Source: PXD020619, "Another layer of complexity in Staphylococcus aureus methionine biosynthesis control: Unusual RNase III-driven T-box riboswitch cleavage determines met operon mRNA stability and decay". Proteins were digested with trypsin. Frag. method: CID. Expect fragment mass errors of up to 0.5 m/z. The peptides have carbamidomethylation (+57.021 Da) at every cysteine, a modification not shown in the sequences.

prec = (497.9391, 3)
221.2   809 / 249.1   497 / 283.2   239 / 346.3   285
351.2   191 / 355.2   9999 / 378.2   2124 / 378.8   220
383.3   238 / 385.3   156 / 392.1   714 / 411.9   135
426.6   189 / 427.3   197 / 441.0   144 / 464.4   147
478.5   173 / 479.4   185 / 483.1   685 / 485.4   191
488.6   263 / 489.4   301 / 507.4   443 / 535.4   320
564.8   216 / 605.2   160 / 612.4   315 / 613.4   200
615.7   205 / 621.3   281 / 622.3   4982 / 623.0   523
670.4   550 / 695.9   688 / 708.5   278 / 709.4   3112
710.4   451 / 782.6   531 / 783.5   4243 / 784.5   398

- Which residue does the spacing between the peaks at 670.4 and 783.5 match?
  The gap equals 113.1 and corresponds to leucine or isoleucine (L/I), which has a residue mass of 113.1.

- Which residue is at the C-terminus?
  K, that is, lysine.

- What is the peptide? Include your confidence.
  TFDK[+8.0142]LGIPEAEQK[+8.0142]
Estimated confidence: 99%
Other contenders: none in contention

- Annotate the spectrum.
  221.2 a2
249.1 b2
283.2 y2
355.2 y6(2+)
564.8 y10(2+)
612.4 y5
622.3 y11(2+)
670.4 b6
695.9 y12(2+)
709.4 y6
710.4 y6 isotope
783.5 b7
784.5 b7 isotope

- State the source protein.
  Iron-sulfur cluster assembly SufBD family protein SAV0846 (SAV0846, Q99VF9), residues 102 to 114.

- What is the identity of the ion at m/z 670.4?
  m/z 670.4 = b6; the first 6 residues (TFDKLG), charge 1+.

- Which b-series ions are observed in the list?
  b2, b6 and b7.